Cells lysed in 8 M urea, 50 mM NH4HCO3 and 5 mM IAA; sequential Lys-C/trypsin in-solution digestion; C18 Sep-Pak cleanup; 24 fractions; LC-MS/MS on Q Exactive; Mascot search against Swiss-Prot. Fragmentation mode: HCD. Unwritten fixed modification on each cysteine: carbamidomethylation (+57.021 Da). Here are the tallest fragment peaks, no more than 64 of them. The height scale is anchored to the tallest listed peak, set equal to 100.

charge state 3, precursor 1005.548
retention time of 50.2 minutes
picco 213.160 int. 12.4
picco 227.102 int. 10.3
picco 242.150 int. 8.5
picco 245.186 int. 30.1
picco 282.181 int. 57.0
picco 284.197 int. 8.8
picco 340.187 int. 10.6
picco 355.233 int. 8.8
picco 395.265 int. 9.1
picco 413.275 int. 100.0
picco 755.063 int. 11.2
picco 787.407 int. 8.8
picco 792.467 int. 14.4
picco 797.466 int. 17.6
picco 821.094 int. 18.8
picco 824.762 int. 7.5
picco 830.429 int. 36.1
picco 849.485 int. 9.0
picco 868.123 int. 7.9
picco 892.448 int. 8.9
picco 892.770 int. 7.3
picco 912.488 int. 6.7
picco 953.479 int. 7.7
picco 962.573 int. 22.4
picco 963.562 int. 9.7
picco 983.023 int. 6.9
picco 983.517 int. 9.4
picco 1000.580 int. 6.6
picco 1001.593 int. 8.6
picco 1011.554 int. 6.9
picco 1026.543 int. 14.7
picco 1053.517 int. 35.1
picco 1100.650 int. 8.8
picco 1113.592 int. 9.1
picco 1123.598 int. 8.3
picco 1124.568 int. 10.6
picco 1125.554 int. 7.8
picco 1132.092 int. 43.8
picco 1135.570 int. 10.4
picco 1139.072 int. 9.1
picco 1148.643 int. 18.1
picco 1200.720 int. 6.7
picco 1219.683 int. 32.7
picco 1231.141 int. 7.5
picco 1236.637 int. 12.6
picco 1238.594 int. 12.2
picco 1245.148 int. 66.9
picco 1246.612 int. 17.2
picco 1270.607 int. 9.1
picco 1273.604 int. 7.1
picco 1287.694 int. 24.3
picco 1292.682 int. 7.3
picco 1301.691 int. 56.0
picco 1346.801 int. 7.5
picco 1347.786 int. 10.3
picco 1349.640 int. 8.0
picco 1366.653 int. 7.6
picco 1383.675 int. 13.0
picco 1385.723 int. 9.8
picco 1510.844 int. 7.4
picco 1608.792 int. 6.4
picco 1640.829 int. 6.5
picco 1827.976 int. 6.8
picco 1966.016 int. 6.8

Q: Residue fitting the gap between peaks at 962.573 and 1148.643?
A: Gap of 186.070 observed, consistent with residue mass 186.079 for tryptophan (W).

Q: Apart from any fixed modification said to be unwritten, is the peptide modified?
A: No, none.

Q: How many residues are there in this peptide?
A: It has 27 residues.

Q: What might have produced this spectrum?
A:
#1 VLLSLEHGLWAPNLHFHSPNPEIPALL - very strong

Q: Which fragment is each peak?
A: 213.16 b2+, 227.10 int. PE, 245.19 y2+, 282.18 int. IPA, 340.19 int. PEI, 395.27 b4-H2O+, 413.28 b4+, 792.47 b7+, 849.49 b8+, 962.57 b9+, 963.56 y9+, 983.02 b17++, 983.52 b17++ isotope, 1026.54 b18++, 1123.60 b20-NH3++, 1132.09 b20++, 1148.64 b10+, 1219.68 b11+, 1236.64 b22-NH3++, 1245.15 b22++, 1292.68 b23-H2O++, 1301.69 b23++, 1385.72 b25++, 1827.98 b16+

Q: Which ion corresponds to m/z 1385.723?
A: m/z 1385.723 is labelled b25++, which refers to the first 25 residues (VLLSLEHGLWAPNLHFHSPNPEIPA), charge 2+.

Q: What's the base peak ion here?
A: The ion at m/z 413.275 is b4+, corresponding to the first 4 residues (VLLS), charge 1+.

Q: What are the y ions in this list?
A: y2 and y9.